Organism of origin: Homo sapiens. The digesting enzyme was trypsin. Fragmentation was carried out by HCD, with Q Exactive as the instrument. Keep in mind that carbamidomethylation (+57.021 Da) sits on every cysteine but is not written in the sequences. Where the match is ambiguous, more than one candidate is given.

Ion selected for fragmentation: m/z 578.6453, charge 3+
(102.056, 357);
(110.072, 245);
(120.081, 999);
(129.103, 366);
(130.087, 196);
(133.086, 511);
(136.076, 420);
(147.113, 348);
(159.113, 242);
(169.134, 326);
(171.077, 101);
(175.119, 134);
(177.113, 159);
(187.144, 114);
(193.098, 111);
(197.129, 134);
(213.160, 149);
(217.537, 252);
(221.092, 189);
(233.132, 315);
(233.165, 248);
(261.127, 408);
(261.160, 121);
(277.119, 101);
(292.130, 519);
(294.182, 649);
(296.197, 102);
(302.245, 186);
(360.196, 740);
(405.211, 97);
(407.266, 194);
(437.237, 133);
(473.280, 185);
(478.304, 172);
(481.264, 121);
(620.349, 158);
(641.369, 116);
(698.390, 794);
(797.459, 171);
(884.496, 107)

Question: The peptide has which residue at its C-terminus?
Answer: K, that is, lysine.

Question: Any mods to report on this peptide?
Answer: Yes, namely oxidation on M1.

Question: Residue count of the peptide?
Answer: Number of residues: 15.

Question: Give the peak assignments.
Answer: 120.081 immonium F, 698.390 y6, 360.196 b3, 294.182 y2, 292.130 internal GYA, 136.076 immonium Y, 261.127 b2, 129.103 y1-H2O, 102.056 immonium E, 147.113 y1, 233.132 a2, 233.165 internal LF-CO, 130.087 y1-NH3, 407.266 y3, 221.092 internal GY, 473.280 b4, 478.304 y4, 797.459 y7, 620.349 b5, 213.160 internal LV, 197.129 b2-CH4SO, 261.160 internal LF, 641.369 y5, 193.098 internal GY-CO, 884.496 y8, 296.197 b3-CH4SO, 277.119 internal FE, 405.211 internal GYAI

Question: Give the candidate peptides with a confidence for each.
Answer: M[Oxidation]LVLFETSVGYAIFK [near certain]

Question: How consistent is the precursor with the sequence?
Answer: Theoretical m/z 578.6443; mass error +1.8 ppm.

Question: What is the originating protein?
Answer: Nucleolar protein 58 (NOP58, Q9Y2X3), residues 1 to 15.

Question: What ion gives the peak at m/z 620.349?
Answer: The peak at m/z 620.349 is assigned to b5, which represents the first 5 residues (MLVLF), charge 1+.